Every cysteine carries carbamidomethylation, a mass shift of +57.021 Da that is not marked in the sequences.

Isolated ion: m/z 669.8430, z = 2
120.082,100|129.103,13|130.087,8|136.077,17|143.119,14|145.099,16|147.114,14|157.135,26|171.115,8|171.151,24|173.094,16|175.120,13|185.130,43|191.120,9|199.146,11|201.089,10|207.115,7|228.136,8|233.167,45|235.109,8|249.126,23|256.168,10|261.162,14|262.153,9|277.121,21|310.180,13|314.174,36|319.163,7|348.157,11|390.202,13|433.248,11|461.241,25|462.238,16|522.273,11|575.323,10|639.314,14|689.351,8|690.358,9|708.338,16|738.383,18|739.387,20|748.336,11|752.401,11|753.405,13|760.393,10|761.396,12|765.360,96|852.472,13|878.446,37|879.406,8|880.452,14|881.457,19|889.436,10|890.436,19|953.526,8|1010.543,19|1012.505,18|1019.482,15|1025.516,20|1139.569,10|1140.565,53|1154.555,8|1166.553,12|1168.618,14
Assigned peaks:
m/z 120.082: immonium F
m/z 765.360: y7
m/z 185.130: b2
m/z 878.446: y8
m/z 314.174: b3
m/z 157.135: a2
m/z 461.241: b4
m/z 1025.516: y9
m/z 708.338: y6
m/z 147.114: y1
m/z 129.103: y1-H2O
m/z 348.157: int. AEF
m/z 748.336: y7-NH3
m/z 433.248: a4
m/z 522.273: y4
m/z 228.136: int. IGG
m/z 1154.555: y10
m/z 130.087: y1-NH3
Likeliest peptide: LAEFIGGENNFK
How sure: 99%
Mods: none
Molecular formula: C61H91N15O19
Monoisotopic mass: 1337.6616 Da
Error: +7.4 ppm
Bond coverage: 7 of 11
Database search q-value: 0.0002
Probably co-isolated: TAFQEALDAAGDK (2+, m/z 668.83): b2 173.094, y3 319.163, y4 390.202, y7 689.351, y8 760.393, y9 889.436

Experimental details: Proteins were subjected to digestion with trypsin. Tandem mass spectra were obtained on Orbitrap Fusion Lumos by means of HCD fragmentation.